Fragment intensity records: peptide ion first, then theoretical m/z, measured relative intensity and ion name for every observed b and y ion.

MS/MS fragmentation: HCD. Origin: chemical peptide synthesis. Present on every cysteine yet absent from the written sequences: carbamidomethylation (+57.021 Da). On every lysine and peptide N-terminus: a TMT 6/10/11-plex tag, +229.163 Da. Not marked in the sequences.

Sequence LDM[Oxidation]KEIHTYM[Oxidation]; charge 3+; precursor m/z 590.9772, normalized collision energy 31
166.0532 -- 78 (y1)
329.1166 -- 72 (y2)
343.2543 -- 4 (b1)
430.1642 -- 27 (y3)
458.2812 -- 32 (b2)
546.3122 -- 72 (b5(2+))
567.2231 -- 21 (y4)
602.8542 -- 92 (b6(2+))
671.3837 -- 100 (b7(2+))
721.9075 -- 40 (b8(2+))
803.4392 -- 7 (b9(2+))

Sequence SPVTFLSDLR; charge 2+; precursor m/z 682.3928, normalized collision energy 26
175.1190 -- 4 (y1)
288.2030 -- 100 (y2)
317.2022 -- 16 (b1)
513.3234 -- 2 (b3)
614.3711 -- 2 (b4)
761.4395 -- 4 (b5)
851.4622 -- 1 (y7)
874.5236 -- 4 (b6)
961.5556 -- 2 (b7)
1047.5834 -- 18 (y9)
1076.5825 -- 81 (b8)
1189.6666 -- 3 (b9)

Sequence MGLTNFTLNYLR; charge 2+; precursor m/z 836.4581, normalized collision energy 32
175.1190 -- 94 (y1)
288.2030 -- 13 (y2)
361.2107 -- 78 (b1)
418.2321 -- 42 (b2)
451.2664 -- 12 (y3)
531.3162 -- 62 (b3)
565.3093 -- 16 (y4)
632.3639 -- 29 (b4)
678.3933 -- 15 (y5)
746.4068 -- 44 (b5)
779.4410 -- 21 (y6)
893.4752 -- 43 (b6)
926.5094 -- 22 (y7)
994.5229 -- 48 (b7)
1040.5524 -- 28 (y8)
1107.6069 -- 29 (b8)
1141.6000 -- 62 (y9)
1221.6499 -- 50 (b9)
1254.6841 -- 19 (y10)
1311.7056 -- 100 (y11)
1384.7133 -- 25 (b10)
1497.7974 -- 29 (b11)

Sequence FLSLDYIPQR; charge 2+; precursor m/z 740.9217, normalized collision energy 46
175.1190 -- 100 (y1)
303.1775 -- 7 (y2)
377.2386 -- 90 (b1)
400.2303 -- 53 (y3)
490.3227 -- 30 (b2)
513.3143 -- 9 (y4)
577.3547 -- 37 (b3)
676.3777 -- 45 (y5)
690.4388 -- 10 (b4)
791.4046 -- 3 (y6)
805.4657 -- 93 (b5)
904.4887 -- 2 (y7)
968.5291 -- 8 (b6)
991.5208 -- 4 (y8)
1104.6047 -- 5 (y9)

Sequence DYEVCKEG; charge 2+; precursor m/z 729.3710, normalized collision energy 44
345.1971 -- 100 (b1)
508.2605 -- 28 (b2)
562.3398 -- 13 (y3)
627.3337 -- 1 (b6(2+))
637.3031 -- 76 (b3)
722.3704 -- 16 (y4)
736.3715 -- 17 (b4)
821.4388 -- 7 (y5)
896.4022 -- 6 (b5)
950.4814 -- 2 (y6)
1113.5448 -- 4 (y7)

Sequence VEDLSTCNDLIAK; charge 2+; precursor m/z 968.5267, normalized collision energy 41
329.2386 -- 26 (b1)
376.2757 -- 41 (y1)
447.3128 -- 36 (y2)
458.2812 -- 21 (b2)
560.3969 -- 12 (y3)
573.3082 -- 100 (b3)
673.4810 -- 12 (y4)
686.3922 -- 20 (b4)
773.4243 -- 16 (b5)
788.5079 -- 5 (y5)
874.4719 -- 7 (b6)
1034.5026 -- 3 (b7)
1148.5455 -- 4 (b8)
1263.5724 -- 25 (b9)

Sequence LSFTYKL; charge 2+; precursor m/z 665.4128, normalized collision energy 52
132.1019 -- 2 (y1)
343.2543 -- 100 (b1)
430.2863 -- 99 (b2)
489.3598 -- 21 (y2)
577.3547 -- 36 (b3)
652.4232 -- 10 (y3)
678.4024 -- 19 (b4)
753.4708 -- 5 (y4)

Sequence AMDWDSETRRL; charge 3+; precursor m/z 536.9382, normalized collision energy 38
132.1019 -- 4 (y1)
222.6557 -- 1 (y3(2+))
273.1795 -- 29 (y4(2+))
288.2030 -- 6 (y2)
301.2073 -- 18 (b1)
337.7008 -- 1 (y5(2+))
381.2169 -- 87 (y6(2+))
432.2478 -- 17 (b2)
438.7303 -- 2 (y7(2+))
531.7700 -- 50 (y8(2+))
545.3518 -- 2 (y4)
547.2748 -- 100 (b3)
589.2834 -- 3 (y9(2+))
654.8037 -- 3 (y10(2+))
661.3058 -- 4 (b9(2+))
733.3541 -- 7 (b4)
761.4265 -- 2 (y6)
848.3810 -- 27 (b5)
1064.4557 -- 2 (b7)